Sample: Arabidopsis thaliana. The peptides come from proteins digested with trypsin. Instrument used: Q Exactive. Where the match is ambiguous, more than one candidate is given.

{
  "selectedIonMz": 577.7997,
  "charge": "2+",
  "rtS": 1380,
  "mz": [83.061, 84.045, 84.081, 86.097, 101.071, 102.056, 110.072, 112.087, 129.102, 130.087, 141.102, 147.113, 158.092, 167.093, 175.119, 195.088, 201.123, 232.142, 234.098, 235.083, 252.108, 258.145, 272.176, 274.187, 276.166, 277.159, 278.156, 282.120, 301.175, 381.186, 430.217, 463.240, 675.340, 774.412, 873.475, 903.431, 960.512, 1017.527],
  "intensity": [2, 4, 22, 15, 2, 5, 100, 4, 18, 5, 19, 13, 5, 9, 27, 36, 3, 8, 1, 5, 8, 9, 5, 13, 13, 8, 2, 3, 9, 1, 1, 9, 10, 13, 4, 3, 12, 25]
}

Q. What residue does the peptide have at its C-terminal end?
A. R = arginine.

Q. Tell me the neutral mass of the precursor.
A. 1153.585 Da, the result of (m/z minus 1.00728) times 2.

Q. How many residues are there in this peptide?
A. Its length is 11 residues.

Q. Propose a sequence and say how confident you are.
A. HGSVVASENVR (confident)

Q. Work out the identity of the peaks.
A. 110.072 -> Imm-H, 195.088 -> b2, 175.119 -> y1, 1017.527 -> y10, 774.412 -> y7, 274.187 -> y2, 960.512 -> y9, 675.340 -> y6, 167.093 -> a2, 258.145 -> internal VAS, 102.056 -> Imm-E, 158.092 -> y1-17, 84.045 -> Imm-E-18, 112.087 -> Imm-R-17, 873.475 -> y8, 282.120 -> b3, 381.186 -> b4